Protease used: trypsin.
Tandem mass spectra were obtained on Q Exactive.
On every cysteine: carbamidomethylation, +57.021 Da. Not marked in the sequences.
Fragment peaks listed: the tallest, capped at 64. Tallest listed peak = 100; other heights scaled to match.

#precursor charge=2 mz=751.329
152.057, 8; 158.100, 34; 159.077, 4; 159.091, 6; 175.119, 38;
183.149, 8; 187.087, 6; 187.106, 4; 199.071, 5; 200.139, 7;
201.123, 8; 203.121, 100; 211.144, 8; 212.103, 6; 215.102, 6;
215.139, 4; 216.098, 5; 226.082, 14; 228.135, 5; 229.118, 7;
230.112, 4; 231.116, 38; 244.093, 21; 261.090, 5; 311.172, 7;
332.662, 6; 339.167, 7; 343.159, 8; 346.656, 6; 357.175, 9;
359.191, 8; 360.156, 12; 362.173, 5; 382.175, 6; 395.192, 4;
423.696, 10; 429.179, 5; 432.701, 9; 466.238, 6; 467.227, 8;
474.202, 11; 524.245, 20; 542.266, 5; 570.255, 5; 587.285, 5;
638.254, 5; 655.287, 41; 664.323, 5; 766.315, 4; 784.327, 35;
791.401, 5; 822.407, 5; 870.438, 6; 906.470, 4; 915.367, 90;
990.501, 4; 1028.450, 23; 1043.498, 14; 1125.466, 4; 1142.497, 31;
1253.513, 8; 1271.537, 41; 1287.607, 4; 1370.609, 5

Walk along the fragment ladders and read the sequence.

Converting the precursor at m/z 751.329 (2+) to neutral mass gives 1500.643 Da.

y ions in order from the C-terminus, measured from water plus a proton (19.018):
y1 175.119: +156.101 = R
y3 467.227: +292.108 = a gap that may be E + Y (this step gives no order)
y4 524.245: +57.018 = G
y5 655.287: +131.042 = M
y6 784.327: +129.040 = E
y7 915.367: +131.040 = M
y8 1028.450: +113.083 = L/I
y9 1142.497: +114.047 = N
y10 1271.537: +129.040 = E
y11 1370.609: +99.072 = V
MH+ exceeds the last y ion by 131.04, corresponding to M

b ladder, read from the N-terminal end, beginning with a proton (1.007):
b2 231.116: +230.109 = a gap that may be E + T, or M + V (this step gives no order)
b3 360.156: +129.040 = E
b4 474.202: +114.046 = N
b5 587.285: +113.083 = L/I

The steps fix MVENLMEMG[292.108 Da]R, where a mass stands for residues that they leave open. Leu and Ile weigh the same, so both are written L.

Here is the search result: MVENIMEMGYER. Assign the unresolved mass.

292.108 = YE (calculated 292.106)
Calculated mass 1500.641 Da; observed 1500.643 Da.

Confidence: 99%
Peak labels: y1 at 175.119, internal NI-CO at 200.139, internal VE-CO at 201.123, a2 at 203.121, internal EN-CO at 216.098, internal EN-H2O at 226.082, internal NI at 228.135, internal VE at 229.118, b2 at 231.116, internal EN at 244.093, internal ME at 261.090, internal ENI-H2O at 339.167, internal VEN at 343.159, internal ENI at 357.175, b3 at 360.156, y3 at 467.227, b4 at 474.202, y4 at 524.245, b5-NH3 at 570.255, b5 at 587.285, y5-NH3 at 638.254, y5 at 655.287, y6-H2O at 766.315, y6 at 784.327, y7 at 915.367, y8 at 1028.450, y9-NH3 at 1125.466, y9 at 1142.497, y10 at 1271.537, y11 at 1370.609